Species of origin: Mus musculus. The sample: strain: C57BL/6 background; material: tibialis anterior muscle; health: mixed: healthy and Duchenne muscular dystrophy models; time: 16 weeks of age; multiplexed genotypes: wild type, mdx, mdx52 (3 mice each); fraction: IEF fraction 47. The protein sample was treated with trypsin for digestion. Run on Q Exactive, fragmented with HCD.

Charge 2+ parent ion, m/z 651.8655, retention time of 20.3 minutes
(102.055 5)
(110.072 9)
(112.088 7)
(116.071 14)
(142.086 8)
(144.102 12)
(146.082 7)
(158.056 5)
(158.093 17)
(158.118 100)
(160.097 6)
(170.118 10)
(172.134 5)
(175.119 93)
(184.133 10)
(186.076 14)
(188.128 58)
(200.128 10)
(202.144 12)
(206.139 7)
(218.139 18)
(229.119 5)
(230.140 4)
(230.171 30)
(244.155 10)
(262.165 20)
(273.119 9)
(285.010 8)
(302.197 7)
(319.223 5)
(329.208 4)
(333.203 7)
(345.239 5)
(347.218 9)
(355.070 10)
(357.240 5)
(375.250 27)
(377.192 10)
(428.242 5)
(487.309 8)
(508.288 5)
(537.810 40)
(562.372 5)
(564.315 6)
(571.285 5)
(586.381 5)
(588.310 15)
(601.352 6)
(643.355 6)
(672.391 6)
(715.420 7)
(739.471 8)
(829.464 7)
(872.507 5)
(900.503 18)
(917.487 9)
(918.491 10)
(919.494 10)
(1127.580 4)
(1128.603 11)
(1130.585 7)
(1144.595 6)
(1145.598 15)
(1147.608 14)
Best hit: LDK[TMT6plex]ENAIDR
ID confidence: 0.50
Competing matches: LDK[TMT6plex]ENALDR (0.50)
Neutral mass: 1301.716 Da
Fragment ions (best match):
(102.055 5) <immonium E>
(110.072 9) <?>
(112.088 7) <immonium R-NH3>
(116.071 14) <?>
(142.086 8) <?>
(144.102 12) <?>
(146.082 7) <?>
(158.056 5) <?>
(158.093 17) <y(1)-NH3>
(158.118 100) <?>
(160.097 6) <?>
(170.118 10) <?>
(172.134 5) <?>
(175.119 93) <y(1)>
(184.133 10) <?>
(186.076 14) <?>
(188.128 58) <?>
(200.128 10) <?>
(202.144 12) <?>
(206.139 7) <?>
(218.139 18) <?>
(229.119 5) <b(2)>
(230.140 4) <?>
(230.171 30) <whole tag>
(244.155 10) <?>
(262.165 20) <?>
(273.119 9) <y(2)-NH3>
(285.010 8) <?>
(302.197 7) <?>
(319.223 5) <?>
(329.208 4) <?>
(333.203 7) <?>
(345.239 5) <?>
(347.218 9) <?>
(355.070 10) <?>
(357.240 5) <?>
(375.250 27) <?>
(377.192 10) <?>
(428.242 5) <?>
(487.309 8) <?>
(508.288 5) <?>
(537.810 40) <y(7) 2+>
(562.372 5) <?>
(564.315 6) <?>
(571.285 5) <y(5)-NH3>
(586.381 5) <b(3)>
(588.310 15) <y(5)>
(601.352 6) <internal K[TMT6plex]EN>
(643.355 6) <precursor-NH3 2+>
(672.391 6) <internal K[TMT6plex]ENA>
(715.420 7) <b(4)>
(739.471 8) <?>
(829.464 7) <b(5)>
(872.507 5) <a(6)>
(900.503 18) <b(6)>
(917.487 9) <?>
(918.491 10) <?>
(919.494 10) <?>
(1127.580 4) <?>
(1128.603 11) <b(8)>
(1130.585 7) <?>
(1144.595 6) <?>
(1145.598 15) <?>
(1147.608 14) <?>